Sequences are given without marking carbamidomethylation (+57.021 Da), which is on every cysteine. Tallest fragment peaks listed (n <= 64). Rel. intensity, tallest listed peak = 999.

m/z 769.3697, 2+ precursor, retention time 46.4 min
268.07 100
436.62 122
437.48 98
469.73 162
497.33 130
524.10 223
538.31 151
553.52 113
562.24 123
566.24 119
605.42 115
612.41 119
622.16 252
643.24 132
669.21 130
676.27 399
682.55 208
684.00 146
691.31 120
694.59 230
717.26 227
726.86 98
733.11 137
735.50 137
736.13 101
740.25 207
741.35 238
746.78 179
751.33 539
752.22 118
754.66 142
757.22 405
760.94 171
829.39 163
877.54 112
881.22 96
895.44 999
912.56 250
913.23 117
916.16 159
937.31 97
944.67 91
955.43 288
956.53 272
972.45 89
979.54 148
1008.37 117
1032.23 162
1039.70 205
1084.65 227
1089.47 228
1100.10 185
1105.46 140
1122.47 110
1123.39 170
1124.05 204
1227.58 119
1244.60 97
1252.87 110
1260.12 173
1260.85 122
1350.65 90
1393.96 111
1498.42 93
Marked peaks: 622.16: y_5, 895.44: y_7, 1008.37: y_8, 1122.47: y_9, 643.24: b_6, 829.39: b_7, 1105.46: y_9-NH3, 268.07: b_3-NH3, 691.31: y_11^2+ or y_6-H2O
Proposed peptides:
  GVQMNLWSTGWMK 0.99
Modified residues: none; Chemical formula: C69H104N18O18S2; Calculated mass: 1536.7217 Da; Explained intensity: 19%; Bonds covered: 5 of 12; Protein: Beta-hexosaminidase Amuc_2136 (Amuc_2136, B2UPR7); Location: 458-470; Organism: Akkermansia muciniphila

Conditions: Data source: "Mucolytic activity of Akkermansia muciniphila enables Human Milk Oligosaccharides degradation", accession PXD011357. The sample was sourced from Akkermansia muciniphila ATCC BAA-835. Conditions of this sample: strain: Muc T (ATCC BAA-835); material: cells; genotype: wild type; medium: basal medium with 0.5% purified mucin; time: 15 h. Peptides were produced with trypsin as the protease. The mass spectrometer used was LTQ Orbitrap, with CID as the fragmentation method. Fragment m/z values are accurate only to about 0.5.